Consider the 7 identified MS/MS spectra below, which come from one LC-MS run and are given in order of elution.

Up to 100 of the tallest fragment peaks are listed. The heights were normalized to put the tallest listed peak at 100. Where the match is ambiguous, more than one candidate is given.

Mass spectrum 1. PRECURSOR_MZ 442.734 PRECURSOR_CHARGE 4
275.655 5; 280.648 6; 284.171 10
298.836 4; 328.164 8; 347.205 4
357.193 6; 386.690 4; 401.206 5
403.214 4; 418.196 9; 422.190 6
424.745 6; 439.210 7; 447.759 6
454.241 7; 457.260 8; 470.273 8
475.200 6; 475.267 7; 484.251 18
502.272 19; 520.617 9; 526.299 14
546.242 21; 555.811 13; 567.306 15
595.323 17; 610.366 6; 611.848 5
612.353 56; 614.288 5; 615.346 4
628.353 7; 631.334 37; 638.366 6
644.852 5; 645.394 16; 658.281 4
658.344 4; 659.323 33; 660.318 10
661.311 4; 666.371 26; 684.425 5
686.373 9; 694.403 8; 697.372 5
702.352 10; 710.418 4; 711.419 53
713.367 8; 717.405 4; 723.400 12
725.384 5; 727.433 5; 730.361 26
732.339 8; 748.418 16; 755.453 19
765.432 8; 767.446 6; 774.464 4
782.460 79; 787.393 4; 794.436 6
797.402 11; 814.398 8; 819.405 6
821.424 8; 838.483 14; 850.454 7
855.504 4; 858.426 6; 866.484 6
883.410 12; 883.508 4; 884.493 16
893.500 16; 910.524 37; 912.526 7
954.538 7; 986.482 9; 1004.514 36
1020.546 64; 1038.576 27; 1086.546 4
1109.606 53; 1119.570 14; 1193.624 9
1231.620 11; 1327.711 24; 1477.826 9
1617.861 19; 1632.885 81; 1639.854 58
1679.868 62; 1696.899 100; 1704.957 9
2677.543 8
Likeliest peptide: AGNRM(ox)LAQQAVKRTAH (99%)
Modified residues: oxidation on M5
Share of listed intensity explained: 61%
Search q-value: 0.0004
Species: Homo sapiens
Neutral mass: 1766.907 Da
Peak annotations: 328.16 -> y3 +TAH, 484.25 -> y4 +R, 612.35 -> y5 +K, 711.42 -> y6 +V, 782.46 -> y7 +A, 910.52 -> y8 +Q, 1038.58 -> y9 +Q, 1109.61 -> y10 +A, 611.85 -> y11^2 +L, 457.26 -> y12^3 +M(ox), 1639.85 -> y14 +NR, 1696.90 -> y15 +G, 546.24 -> b5, 659.32 -> b6 +L, 730.36 -> b7 +A, 858.43 -> b8 +Q, 986.48 -> b9 +Q, 595.32 -> y5-NH3, 694.40 -> y6-NH3, 347.21 -> y6-H2O^2, 765.43 -> y7-NH3, 893.50 -> y8-NH3, 1020.55 -> y9-H2O, 1632.89 -> y15-CH4SO, 1679.87 -> y15-NH3, 666.37 -> b7-CH4SO, 1477.83 -> b14-CH4SO, 631.33 -> a6, 475.20 -> internal-GNRM(ox), 660.32 -> b6 13C, 661.31 -> b6 13C2

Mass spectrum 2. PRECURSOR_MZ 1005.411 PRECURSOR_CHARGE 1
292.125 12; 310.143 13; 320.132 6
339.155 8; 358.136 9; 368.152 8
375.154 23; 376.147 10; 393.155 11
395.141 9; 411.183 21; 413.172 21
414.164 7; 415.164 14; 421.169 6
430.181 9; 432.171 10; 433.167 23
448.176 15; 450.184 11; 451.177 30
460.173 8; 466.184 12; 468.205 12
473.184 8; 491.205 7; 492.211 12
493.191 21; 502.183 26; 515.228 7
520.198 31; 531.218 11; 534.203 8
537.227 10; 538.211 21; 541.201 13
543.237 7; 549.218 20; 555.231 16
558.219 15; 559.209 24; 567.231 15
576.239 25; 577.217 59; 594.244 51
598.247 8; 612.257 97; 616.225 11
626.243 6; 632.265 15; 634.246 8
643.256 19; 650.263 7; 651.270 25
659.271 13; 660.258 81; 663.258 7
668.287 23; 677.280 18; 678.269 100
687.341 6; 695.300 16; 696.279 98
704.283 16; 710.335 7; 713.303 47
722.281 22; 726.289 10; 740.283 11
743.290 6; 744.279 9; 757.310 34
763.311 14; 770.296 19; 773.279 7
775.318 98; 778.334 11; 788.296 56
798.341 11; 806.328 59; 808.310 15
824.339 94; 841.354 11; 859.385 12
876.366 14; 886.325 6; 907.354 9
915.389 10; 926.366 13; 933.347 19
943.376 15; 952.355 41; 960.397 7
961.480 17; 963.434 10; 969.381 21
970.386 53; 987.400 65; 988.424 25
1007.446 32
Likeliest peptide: ETYGSGTQY (99%)
Modified residues: none
Share of listed intensity explained: 44%
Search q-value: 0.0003
Species: Homo sapiens
Neutral mass: 1004.404 Da
Peak annotations: 411.18 -> y3 +TQY, 468.21 -> y4 +G, 555.23 -> y5 +S, 612.26 -> y6 +G, 775.32 -> y7 +Y, 876.37 -> y8 +T, 451.18 -> b4, 538.21 -> b5 +S, 696.28 -> b7 +GT, 824.34 -> b8 +Q, 292.13 -> y2-H2O, 537.23 -> y5-H2O, 594.24 -> y6-H2O, 757.31 -> y7-H2O, 433.17 -> b4-H2O, 520.20 -> b5-H2O, 577.22 -> b6-H2O, 678.27 -> b7-H2O, 806.33 -> b8-H2O, 668.29 -> a7, 987.40 -> prec-H2O

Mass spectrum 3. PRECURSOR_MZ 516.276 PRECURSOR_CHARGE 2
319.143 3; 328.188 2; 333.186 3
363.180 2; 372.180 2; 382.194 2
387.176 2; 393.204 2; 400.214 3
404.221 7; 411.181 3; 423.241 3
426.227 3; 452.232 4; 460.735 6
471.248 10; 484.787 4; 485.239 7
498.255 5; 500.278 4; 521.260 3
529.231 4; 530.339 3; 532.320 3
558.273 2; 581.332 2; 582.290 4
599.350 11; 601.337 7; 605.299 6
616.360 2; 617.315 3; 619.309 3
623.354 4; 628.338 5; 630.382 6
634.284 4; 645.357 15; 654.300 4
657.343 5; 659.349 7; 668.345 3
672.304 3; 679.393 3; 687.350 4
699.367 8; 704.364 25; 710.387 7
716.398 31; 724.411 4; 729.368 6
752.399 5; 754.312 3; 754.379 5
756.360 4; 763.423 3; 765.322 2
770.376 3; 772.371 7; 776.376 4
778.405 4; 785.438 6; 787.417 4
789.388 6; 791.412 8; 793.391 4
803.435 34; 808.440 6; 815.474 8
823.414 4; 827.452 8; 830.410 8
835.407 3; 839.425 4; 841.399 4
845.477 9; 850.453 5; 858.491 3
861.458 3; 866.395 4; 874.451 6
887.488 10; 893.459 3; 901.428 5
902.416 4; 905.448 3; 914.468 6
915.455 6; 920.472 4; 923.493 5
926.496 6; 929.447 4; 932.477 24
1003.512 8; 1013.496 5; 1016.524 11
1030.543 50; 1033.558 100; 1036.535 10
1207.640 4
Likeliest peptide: VEVGDKAKW (99%)
Modified residues: none
Share of listed intensity explained: 20%
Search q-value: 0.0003
Species: Homo sapiens
Neutral mass: 1030.537 Da
Peak annotations: 333.19 -> y2 +KW, 404.22 -> y3 +A, 532.32 -> y4 +K, 704.36 -> y6 +GD, 803.44 -> y7 +V, 932.48 -> y8 +E, 328.19 -> b3 +VEV, 628.34 -> b6 +GDK, 699.37 -> b7 +A, 827.45 -> b8 +K, 687.35 -> y6-NH3, 785.44 -> y7-H2O, 393.20 -> y7-H2O^2, 914.47 -> y8-H2O, 915.46 -> y8-NH3

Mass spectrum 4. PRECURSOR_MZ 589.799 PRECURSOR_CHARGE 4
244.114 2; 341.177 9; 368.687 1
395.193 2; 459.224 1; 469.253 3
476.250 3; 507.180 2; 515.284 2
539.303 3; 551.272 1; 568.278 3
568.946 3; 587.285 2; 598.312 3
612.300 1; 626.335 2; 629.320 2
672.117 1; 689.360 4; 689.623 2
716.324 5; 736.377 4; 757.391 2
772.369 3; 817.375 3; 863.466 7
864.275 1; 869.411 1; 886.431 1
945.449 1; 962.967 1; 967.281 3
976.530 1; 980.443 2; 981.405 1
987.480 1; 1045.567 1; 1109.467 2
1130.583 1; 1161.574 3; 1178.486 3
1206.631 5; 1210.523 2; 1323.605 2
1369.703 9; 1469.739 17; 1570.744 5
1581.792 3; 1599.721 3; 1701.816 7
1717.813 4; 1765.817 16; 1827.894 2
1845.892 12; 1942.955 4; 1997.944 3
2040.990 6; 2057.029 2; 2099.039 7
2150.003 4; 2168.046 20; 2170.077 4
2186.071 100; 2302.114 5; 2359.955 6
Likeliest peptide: GLSTRNQETYETLKHEKPPQ (99%)
Modified residues: none
Share of listed intensity explained: 51%
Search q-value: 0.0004
Species: Homo sapiens
Neutral mass: 2355.167 Da
Peak annotations: 341.18 -> y3 +PPQ, 598.31 -> y5 +EK, 863.47 -> y7 +KH, 976.53 -> y8 +L, 539.30 -> y9^2 +T, 1206.63 -> y10 +E, 1369.70 -> y11 +Y, 2099.04 -> y17, 2186.07 -> y18 +S, 515.28 -> b5, 629.32 -> b6 +N, 757.39 -> b7 +Q, 886.43 -> b8 +E, 987.48 -> b9 +T, 1581.79 -> y13-H2O, 2168.05 -> y18-H2O, 612.30 -> b6-NH3, 869.41 -> b8-NH3, 459.22 -> internal-STRN

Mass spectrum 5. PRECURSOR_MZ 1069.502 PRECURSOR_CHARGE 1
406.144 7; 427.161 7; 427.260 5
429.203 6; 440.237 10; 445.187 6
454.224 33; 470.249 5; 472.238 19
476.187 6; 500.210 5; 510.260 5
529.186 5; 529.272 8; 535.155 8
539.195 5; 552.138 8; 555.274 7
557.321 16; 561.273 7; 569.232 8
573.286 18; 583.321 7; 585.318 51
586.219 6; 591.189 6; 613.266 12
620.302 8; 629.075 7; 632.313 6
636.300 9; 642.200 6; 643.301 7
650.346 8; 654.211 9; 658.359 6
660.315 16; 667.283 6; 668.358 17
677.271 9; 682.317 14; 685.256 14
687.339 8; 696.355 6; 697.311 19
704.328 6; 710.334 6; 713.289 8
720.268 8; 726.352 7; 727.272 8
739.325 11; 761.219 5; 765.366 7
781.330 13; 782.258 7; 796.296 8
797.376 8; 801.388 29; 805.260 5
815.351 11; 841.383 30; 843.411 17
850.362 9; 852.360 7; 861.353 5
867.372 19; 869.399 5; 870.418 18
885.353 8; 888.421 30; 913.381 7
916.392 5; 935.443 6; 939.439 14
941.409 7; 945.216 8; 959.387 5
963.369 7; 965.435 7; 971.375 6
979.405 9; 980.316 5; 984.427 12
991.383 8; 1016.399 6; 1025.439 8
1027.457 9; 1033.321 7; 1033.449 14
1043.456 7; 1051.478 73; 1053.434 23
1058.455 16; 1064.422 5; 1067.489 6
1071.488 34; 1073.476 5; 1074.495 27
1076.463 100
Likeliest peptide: EVKDITDSY (99%)
Modified residues: none
Share of listed intensity explained: 27%
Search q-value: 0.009
Species: Homo sapiens
Neutral mass: 1068.495 Da
Peak annotations: 713.29 -> y6, 841.38 -> y7 +K, 472.24 -> b4, 585.32 -> b5 +I, 801.39 -> b7 +TD, 888.42 -> b8 +S, 454.22 -> b4-H2O, 668.36 -> b6-H2O, 870.42 -> b8-H2O, 557.32 -> a5, 1051.48 -> prec-H2O, 445.19 -> internal-DITD

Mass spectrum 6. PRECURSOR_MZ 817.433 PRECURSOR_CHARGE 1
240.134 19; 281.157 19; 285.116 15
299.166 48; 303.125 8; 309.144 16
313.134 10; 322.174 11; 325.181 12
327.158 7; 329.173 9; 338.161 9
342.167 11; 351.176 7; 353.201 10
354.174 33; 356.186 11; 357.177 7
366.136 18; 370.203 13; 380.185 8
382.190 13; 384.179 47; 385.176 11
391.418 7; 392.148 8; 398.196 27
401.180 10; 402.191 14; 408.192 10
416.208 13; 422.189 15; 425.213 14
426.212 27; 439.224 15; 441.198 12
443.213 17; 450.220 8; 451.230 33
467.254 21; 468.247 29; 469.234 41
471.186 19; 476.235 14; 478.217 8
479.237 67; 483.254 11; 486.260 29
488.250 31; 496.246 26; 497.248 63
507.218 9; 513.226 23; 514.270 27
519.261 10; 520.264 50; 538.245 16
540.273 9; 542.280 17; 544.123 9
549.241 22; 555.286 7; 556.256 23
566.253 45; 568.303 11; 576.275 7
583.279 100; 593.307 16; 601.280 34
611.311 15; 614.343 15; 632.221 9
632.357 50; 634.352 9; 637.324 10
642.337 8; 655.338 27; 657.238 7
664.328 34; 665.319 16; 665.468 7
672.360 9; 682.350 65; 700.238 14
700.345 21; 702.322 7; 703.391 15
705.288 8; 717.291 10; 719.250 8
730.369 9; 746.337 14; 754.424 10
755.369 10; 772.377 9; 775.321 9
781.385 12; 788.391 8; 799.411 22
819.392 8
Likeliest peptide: NAIGSASVV (99%)
Modified residues: none
Share of listed intensity explained: 32%
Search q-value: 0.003
Species: Homo sapiens
Neutral mass: 816.426 Da
Peak annotations: 519.26 -> y6, 632.36 -> y7 +I, 703.39 -> y8 +A, 299.17 -> b3 +NAI, 356.19 -> b4 +G, 443.21 -> b5 +S, 514.27 -> b6 +A, 601.28 -> b7 +S, 700.35 -> b8 +V, 614.34 -> y7-H2O, 425.21 -> b5-H2O, 496.25 -> b6-H2O, 497.25 -> b6-NH3, 583.28 -> b7-H2O, 682.35 -> b8-H2O, 486.26 -> a6, 672.36 -> a8, 799.41 -> prec-H2O, 303.13 -> internal-GSAS, 329.17 -> internal-AIGS

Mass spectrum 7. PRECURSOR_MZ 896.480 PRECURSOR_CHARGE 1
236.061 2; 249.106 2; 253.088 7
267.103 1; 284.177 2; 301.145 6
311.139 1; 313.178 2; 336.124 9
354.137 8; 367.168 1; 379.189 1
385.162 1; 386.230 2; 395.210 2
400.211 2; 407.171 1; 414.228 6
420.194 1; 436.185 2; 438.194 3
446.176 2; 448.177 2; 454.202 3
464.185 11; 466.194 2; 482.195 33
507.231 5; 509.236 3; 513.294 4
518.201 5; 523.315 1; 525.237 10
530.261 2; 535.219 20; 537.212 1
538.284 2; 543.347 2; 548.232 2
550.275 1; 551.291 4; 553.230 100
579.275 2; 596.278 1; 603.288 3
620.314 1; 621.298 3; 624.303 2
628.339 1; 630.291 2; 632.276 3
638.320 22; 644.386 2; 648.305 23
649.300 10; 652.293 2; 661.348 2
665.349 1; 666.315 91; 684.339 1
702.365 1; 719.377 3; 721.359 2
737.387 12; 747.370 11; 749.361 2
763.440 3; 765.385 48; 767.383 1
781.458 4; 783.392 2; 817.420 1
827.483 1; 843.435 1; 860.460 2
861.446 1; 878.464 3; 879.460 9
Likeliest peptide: DHTQAIVL (99%)
Modified residues: none
Share of listed intensity explained: 80%
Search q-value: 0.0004
Species: Homo sapiens
Neutral mass: 895.473 Da
Peak annotations: 543.35 -> y5, 644.39 -> y6 +T, 781.46 -> y7 +H, 253.09 -> b2 +DH, 354.14 -> b3 +T, 482.20 -> b4 +Q, 553.23 -> b5 +A, 666.32 -> b6 +I, 765.39 -> b7 +V, 763.44 -> y7-H2O, 464.19 -> b4-H2O, 535.22 -> b5-H2O, 648.31 -> b6-H2O, 649.30 -> b6-NH3, 747.37 -> b7-H2O, 454.20 -> a4, 525.24 -> a5, 638.32 -> a6, 737.39 -> a7, 878.46 -> prec-H2O, 879.46 -> prec-NH3, 301.15 -> internal-TQA, 367.17 -> internal-HTQ, 414.23 -> internal-TQAI

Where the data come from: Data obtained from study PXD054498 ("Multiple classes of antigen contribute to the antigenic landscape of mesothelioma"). Taxon: Homo sapiens. The study maps the HLA class I immunopeptidome of mesothelioma to find candidate vaccine antigens such as cancer-testis antigens, endogenous retrovirus peptides and modified peptides. This deposit holds four pleural effusion cell samples, one per patient with epithelioid mesothelioma, each analysed once; there is no control group. Conditions of this sample: material: pleural effusion cells; clinical group: epithelioid malignant pleural mesothelioma; extract: HLA class I peptides (W6/32 immunoprecipitation). Protease treatment was omitted before the peptides were measured. Instrument of acquisition: Bruker Daltonics timsTOF series.